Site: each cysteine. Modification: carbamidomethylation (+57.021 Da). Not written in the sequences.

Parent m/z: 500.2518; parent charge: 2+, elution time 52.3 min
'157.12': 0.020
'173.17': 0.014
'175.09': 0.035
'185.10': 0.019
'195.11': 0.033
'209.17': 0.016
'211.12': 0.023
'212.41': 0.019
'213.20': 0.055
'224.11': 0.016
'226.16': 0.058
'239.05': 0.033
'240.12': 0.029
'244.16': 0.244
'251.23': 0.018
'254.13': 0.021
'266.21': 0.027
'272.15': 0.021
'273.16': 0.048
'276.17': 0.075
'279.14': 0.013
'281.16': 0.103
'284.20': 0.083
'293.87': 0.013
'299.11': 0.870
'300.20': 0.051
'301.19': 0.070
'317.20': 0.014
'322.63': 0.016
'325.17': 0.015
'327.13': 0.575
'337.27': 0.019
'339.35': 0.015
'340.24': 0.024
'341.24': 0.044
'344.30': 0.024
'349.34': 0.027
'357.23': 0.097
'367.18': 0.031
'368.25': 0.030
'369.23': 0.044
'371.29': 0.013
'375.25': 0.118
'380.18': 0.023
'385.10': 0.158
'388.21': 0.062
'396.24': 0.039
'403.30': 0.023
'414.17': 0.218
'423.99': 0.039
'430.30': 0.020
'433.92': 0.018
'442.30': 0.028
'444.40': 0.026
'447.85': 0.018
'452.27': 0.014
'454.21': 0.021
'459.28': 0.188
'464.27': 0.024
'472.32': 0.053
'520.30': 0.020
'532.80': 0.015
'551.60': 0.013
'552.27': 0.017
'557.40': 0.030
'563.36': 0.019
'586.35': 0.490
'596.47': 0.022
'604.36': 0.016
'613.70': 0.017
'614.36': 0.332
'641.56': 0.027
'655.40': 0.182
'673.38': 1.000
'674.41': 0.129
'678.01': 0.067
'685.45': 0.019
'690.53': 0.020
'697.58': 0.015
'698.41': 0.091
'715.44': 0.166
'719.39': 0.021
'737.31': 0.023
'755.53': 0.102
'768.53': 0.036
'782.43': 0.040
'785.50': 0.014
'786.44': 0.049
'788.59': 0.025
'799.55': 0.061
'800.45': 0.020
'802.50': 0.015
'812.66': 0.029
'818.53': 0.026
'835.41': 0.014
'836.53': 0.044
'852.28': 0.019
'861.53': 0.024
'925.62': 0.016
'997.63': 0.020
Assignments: 175.09 [y1], 276.17 [y2], 375.25 [y3], 586.35 [y5], 673.38 [y6], 327.13 [b2], 414.17 [b3], 357.23 [y3-18], 472.32 [y4-17], 655.40 [y6-18], 396.24 [b3-18], 299.11 [a2], 674.41 [y6 isotope]
Peptide: YYSPNVTR 99%
Mods: none; Chemical formula: C45H66N12O14; Matched intensity: 52%; Cleavages seen: 5 of 7; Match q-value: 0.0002; Order not shown by the fragments: P4-N5

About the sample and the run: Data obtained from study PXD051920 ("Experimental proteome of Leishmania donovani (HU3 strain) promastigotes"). Derived from Leishmania donovani. The sample: strain: HU3; material: promastigote cells; time: mid-logarithmic growth phase; medium: RPMI with 10% fetal bovine serum and hemin. The peptides come from proteins digested with trypsin. The spectra were recorded on LTQ Orbitrap Velos. The fragment scans are low resolution (about ±0.5 m/z).